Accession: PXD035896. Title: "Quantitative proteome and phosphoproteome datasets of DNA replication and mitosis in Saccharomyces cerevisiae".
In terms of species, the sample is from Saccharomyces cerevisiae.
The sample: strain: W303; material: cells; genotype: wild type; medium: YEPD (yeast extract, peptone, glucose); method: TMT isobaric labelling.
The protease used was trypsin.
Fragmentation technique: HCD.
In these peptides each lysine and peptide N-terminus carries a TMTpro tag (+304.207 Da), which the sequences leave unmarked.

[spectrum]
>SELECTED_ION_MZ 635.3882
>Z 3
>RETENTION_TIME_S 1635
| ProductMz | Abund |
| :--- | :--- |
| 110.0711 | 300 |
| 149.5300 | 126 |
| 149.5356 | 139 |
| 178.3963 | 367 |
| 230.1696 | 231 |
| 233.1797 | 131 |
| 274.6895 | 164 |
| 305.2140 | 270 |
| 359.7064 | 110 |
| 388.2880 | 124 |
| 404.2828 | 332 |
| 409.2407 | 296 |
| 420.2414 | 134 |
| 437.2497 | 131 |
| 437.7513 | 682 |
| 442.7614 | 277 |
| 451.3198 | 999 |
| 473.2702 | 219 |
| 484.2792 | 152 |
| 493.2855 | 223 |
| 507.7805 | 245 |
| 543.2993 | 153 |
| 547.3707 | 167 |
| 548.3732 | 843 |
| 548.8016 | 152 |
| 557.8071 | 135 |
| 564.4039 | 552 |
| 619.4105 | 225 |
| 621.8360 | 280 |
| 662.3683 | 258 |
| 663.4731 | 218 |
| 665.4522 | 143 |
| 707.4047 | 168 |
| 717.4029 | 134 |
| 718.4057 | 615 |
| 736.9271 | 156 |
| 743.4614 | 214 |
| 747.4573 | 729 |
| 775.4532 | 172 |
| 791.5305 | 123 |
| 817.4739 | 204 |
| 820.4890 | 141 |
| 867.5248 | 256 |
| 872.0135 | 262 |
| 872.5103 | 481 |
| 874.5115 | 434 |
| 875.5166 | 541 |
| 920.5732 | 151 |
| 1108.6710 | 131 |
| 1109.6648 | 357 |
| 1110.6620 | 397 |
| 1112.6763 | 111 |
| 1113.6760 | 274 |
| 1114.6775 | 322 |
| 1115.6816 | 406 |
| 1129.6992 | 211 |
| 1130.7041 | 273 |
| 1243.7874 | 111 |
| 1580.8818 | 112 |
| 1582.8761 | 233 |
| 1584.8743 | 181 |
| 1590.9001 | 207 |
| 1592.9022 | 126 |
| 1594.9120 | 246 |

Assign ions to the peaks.
whole tag (305.2140) | b1 (420.2414) | y1 (451.3198) | b3 (662.3683) | a4 (747.4573) | b4 (775.4532) | b5 (872.5103) | y7-NH3 (1112.6763) | y7 (1129.6992) | y7 13C (1130.7041)

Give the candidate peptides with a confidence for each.
DIELPTQPVRK (confidence 95%)

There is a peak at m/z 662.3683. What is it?
m/z 662.3683 is due to b3, that is, the first 3 residues (DIE), charge 1+.

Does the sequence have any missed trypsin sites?
1 found, after R10.

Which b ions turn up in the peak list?
b1, b3, b4 and b5.

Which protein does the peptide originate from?
Ubiquitin-binding protein CUE5 (CUE5, Q08412), residues 146 to 156.